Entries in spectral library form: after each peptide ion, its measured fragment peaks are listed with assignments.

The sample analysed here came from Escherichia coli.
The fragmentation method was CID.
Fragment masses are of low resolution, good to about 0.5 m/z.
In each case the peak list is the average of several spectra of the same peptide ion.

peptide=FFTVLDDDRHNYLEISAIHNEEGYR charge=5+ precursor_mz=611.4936
> 267.20 33 (a_2)
> 295.20 18
> 395.40 11
> 452.90 25
> 493.30 27
> 502.90 29
> 503.40 11
> 506.80 10
> 509.30 24
> 524.40 15
> 531.00 14
> 531.80 11
> 534.00 15
> 540.50 16
> 544.60 31
> 545.70 11
> 555.00 39
> 556.00 19
> 579.90 13
> 582.10 16
> 583.70 78
> 588.30 32 (y_10^2)
> 615.40 14
> 636.40 17
> 640.80 77
> 645.00 71 (y_11^2)
> 650.30 14
> 661.20 12
> 665.60 85
> 672.10 32
> 686.50 77
> 691.00 999
> 700.70 36
> 701.60 24
> 709.50 127 (y_12^2)
> 710.50 27
> 723.20 64
> 727.70 178
> 730.00 15
> 736.60 36
> 737.50 12
> 739.10 67
> 739.90 30
> 753.50 27
> 754.00 15
> 762.70 22
> 766.10 80 (y_13^2)
> 767.20 40
> 768.20 13
> 775.90 11
> 778.00 12
> 789.20 11
> 793.20 11
> 816.50 23
> 818.70 12
> 847.70 14
> 848.70 15
> 854.10 133 (y_21^3)
> 854.90 33
> 874.70 37
> 883.60 38 (b_14^2)
> 884.60 17
> 904.50 19
> 924.30 12
Match confidence: 99%

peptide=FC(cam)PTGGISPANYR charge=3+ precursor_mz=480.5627
> 165.10 19
> 271.20 44
> 291.30 50
> 308.20 109 (b_2)
> 310.80 538 (b_6^2)
> 334.30 15
> 354.30 686 (y_6^2)
> 367.30 90 (b_7^2)
> 396.80 64
> 401.90 38
> 404.10 20
> 407.30 19
> 410.80 757 (y_7^2 or b_8^2)
> 419.00 19
> 436.60 19
> 439.90 15
> 452.20 71 (y_3)
> 453.30 26 (y_3+i)
> 492.50 26
> 495.10 19
> 500.40 16
> 506.30 16
> 513.20 85
> 514.30 24
> 518.50 28 (y_10^2)
> 523.30 116 (y_4)
> 534.40 15
> 537.30 25
> 539.00 15
> 543.30 39
> 549.00 38
> 550.00 16
> 557.90 424 (y_11-18^2)
> 558.80 34
> 562.90 29
> 566.80 238 (y_11^2)
> 574.50 21
> 577.20 69
> 587.40 22
> 596.90 185
> 598.30 78
> 603.30 18
> 605.60 16
> 613.50 17
> 615.10 18
> 617.40 30
> 620.30 999 (y_5 or b_6)
> 621.30 212
> 634.30 29
> 652.90 32
> 653.50 112
> 670.80 39
> 685.50 60
> 689.30 107
> 690.40 22
> 707.40 159 (y_6)
> 708.40 42 (y_6+i)
> 715.40 32 (b_7-18)
> 733.30 504 (b_7)
> 734.40 147 (b_7+i)
> 802.30 66
> 803.20 24
> 820.40 239 (b_8 or y_7)
> 821.40 65
Match confidence: 99%

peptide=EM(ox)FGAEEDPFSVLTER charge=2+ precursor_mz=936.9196
> 387.30 86
> 405.30 380 (y_3)
> 406.20 195
> 463.00 444 (b_4-18)
> 464.00 110 (b_4-18+i)
> 489.30 147
> 500.30 108 (y_4-18)
> 518.20 793 (y_4)
> 519.30 175 (y_4+i)
> 534.00 441
> 535.20 103
> 552.30 93 (b_5)
> 617.40 265 (y_5)
> 618.40 83 (y_5+i)
> 649.10 202
> 662.90 320
> 664.10 123
> 681.10 83 (b_6)
> 704.30 393 (y_6)
> 705.30 128 (y_6+i)
> 774.30 83
> 790.50 89
> 792.20 200 (b_7-18)
> 798.90 360 (y_14^2)
> 800.00 91
> 810.30 156 (b_7)
> 851.40 85 (y_7)
> 871.80 108
> 873.10 83
> 889.10 105
> 896.40 99
> 905.00 149
> 907.30 222 (b_8-18)
> 908.00 95
> 913.20 127
> 919.80 252
> 925.40 145 (b_8)
> 948.50 596 (y_8)
> 949.50 417 (y_8+i)
> 1063.50 999 (y_9)
> 1064.40 594 (y_9+i)
> 1133.40 92
> 1145.40 125
> 1151.10 130
> 1169.30 86 (b_10)
> 1174.50 113 (y_10-18)
> 1192.50 768 (y_10)
> 1193.60 586 (y_10+i)
> 1194.50 116
> 1303.60 88 (y_11-18)
> 1319.30 211
> 1320.40 89
> 1321.50 544 (y_11)
> 1322.50 432 (y_11+i)
> 1323.70 103
> 1337.30 103
> 1355.40 150 (b_12)
> 1356.40 140 (b_12+i)
> 1392.60 119 (y_12)
> 1449.50 141 (y_13)
> 1450.40 260
> 1468.40 136 (b_13)
> 1596.90 199 (y_14)
> 1597.70 151
Match confidence: 99%

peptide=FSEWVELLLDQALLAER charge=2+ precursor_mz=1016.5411
> 304.30 204 (y_2)
> 375.30 550 (y_3)
> 488.30 886 (y_4)
> 489.40 179 (y_4+i)
> 601.50 437 (y_5)
> 672.60 259 (y_6)
> 800.50 236 (y_7)
> 891.40 259 (b_7)
> 914.20 179
> 915.50 919 (y_8)
> 916.50 465 (y_8+i)
> 962.60 176
> 973.30 206
> 974.80 179
> 975.40 213
> 980.80 340
> 982.20 719
> 983.10 308
> 986.30 352
> 987.40 233
> 988.80 250
> 989.50 512
> 990.70 304
> 994.50 547
> 995.40 428
> 996.60 459
> 997.50 338
> 998.30 300
> 998.70 401
> 1000.10 391
> 1001.40 257
> 1002.80 388
> 1003.30 300
> 1004.40 564 (b_8)
> 1005.30 350 (b_8+i)
> 1006.50 236
> 1007.60 371 (p-18^2)
> 1008.50 249
> 1028.50 533 (y_9)
> 1029.40 322 (y_9+i)
> 1099.20 182
> 1117.50 658 (b_9)
> 1118.50 287 (b_9+i)
> 1141.60 328 (y_10)
> 1142.60 256 (y_10+i)
> 1174.70 176
> 1232.40 247 (b_10)
> 1233.40 171 (b_10+i)
> 1254.60 209 (y_11)
> 1361.50 170
> 1383.80 220 (y_12)
> 1431.60 489 (b_12)
> 1432.50 353 (b_12+i)
> 1544.50 965
> 1545.60 629
> 1546.50 245
> 1657.70 999 (b_14)
> 1658.60 782 (b_14+i)
> 1659.70 434
> 1728.70 424 (b_15)
> 1729.70 349 (b_15+i)
> 1731.00 268
> 1857.70 205 (b_16)
> 1858.90 243
Match confidence: 99%

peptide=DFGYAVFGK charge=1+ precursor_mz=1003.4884
> 323.10 31
> 351.20 362 (y_3)
> 368.10 40
> 374.10 38
> 389.10 45
> 391.10 34
> 394.20 67
> 411.20 40
> 422.20 52
> 438.30 31
> 439.20 100
> 449.10 41
> 450.30 223 (y_4)
> 460.10 56
> 465.10 47
> 467.20 34
> 483.20 36
> 488.10 76
> 491.20 45
> 493.20 105
> 508.10 54
> 509.10 54
> 510.20 110
> 519.10 35
> 521.30 183 (y_5)
> 526.20 42
> 536.10 132 (b_5-18)
> 537.10 71
> 538.10 183
> 551.20 33
> 554.10 266 (b_5)
> 585.10 55
> 590.10 46
> 607.20 66
> 608.20 104
> 625.10 82 (a_6)
> 635.10 202 (b_6-18)
> 637.20 38
> 640.20 35
> 653.20 356 (b_6)
> 656.10 102
> 657.30 40
> 683.10 59
> 684.20 111 (y_6)
> 685.20 95
> 692.30 36
> 701.20 85
> 740.20 32
> 741.30 284 (y_7)
> 742.30 39 (y_7+i)
> 754.30 31
> 755.20 92
> 758.20 32
> 772.20 67
> 782.20 204 (b_7-18)
> 800.20 267 (b_7)
> 812.20 37
> 839.30 123 (b_8-18)
> 857.30 111 (b_8)
> 888.30 999 (y_8)
> 924.30 41
> 968.40 42
> 985.30 330 (p-18)
> 986.30 536 (p-17)
Match confidence: 99%

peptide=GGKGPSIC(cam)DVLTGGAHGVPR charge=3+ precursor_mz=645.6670
> 272.20 117 (y_2)
> 283.20 75
> 300.10 56 (b_4)
> 375.70 64 (y_8^2)
> 426.40 160 (y_9^2)
> 428.20 224 (y_4)
> 464.00 47
> 479.60 87
> 482.70 66 (y_10^2)
> 497.20 47
> 523.40 49
> 528.90 47
> 532.40 128 (y_11^2)
> 565.20 224 (y_5)
> 572.20 64
> 577.70 61
> 578.20 999
> 584.40 54
> 584.90 51
> 587.20 71
> 597.20 72 (b_7)
> 601.70 93
> 608.00 308 (y_18^3)
> 609.40 53
> 610.60 56
> 616.20 47
> 621.50 56
> 624.50 99
> 627.30 241
> 628.20 171
> 629.20 51
> 633.90 245
> 634.60 137
> 636.50 183
> 637.20 126
> 661.70 46
> 669.80 107 (y_13^2)
> 677.50 60
> 693.40 97 (y_7)
> 750.30 245 (y_8)
> 751.40 85 (y_8+i)
> 754.40 140 (b_16^2)
> 761.30 186
> 762.00 126
> 769.20 46
> 770.20 63
> 789.40 54
> 809.60 50
> 818.50 499 (y_16^2)
> 819.60 134
> 823.60 49
> 832.20 218 (b_18^2)
> 833.10 132
> 838.10 135
> 839.00 64
> 847.20 699 (y_17^2)
> 851.30 268 (y_9)
> 852.50 117
> 857.60 54
> 867.00 496
> 867.90 170
> 872.20 72
> 964.40 85 (y_10)
> 971.20 61
Match confidence: 99%